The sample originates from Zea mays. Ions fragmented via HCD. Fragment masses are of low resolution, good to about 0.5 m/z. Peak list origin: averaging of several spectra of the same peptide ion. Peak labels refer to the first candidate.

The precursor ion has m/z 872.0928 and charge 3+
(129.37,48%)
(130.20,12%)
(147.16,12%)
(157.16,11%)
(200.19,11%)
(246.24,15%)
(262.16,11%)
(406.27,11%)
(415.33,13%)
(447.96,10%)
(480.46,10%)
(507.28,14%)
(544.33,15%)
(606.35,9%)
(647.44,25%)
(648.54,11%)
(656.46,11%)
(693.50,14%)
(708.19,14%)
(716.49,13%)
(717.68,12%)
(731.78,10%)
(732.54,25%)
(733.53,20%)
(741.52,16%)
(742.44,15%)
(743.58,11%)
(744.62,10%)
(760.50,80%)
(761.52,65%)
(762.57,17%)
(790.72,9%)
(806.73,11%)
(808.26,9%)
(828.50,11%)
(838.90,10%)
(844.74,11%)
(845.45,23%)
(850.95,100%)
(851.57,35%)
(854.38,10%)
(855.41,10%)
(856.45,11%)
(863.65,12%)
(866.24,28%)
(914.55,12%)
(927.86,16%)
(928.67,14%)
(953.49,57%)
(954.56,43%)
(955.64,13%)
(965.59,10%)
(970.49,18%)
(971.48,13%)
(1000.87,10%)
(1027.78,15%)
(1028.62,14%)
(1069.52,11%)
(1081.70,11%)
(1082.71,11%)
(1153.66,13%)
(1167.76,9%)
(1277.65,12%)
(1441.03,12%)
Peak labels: [(147.16, "y1"), (246.24, "y2"), (406.27, "y3"), (507.28, "y4"), (741.52, "y6"), (856.45, "y7"), (953.49, "y8"), (1081.70, "y9"), (790.72, "b21 3+"), (415.33, "b3-NH3"), (129.37, "a1"), (866.24, "p-H2O 3+"), (954.56, "y8 M+1")]
Call: RQFN(+0.98)TIPGLM(+15.99)EGTAKPDYATC(+57.02)VK
Confidence: 65%
Lower-ranked matches: RQ(+0.98)FNTIPGLM(+15.99)EGTAKPDYATC(+57.02)VK (confidence 35%)
Too few site-determining ions to place the modification firmly.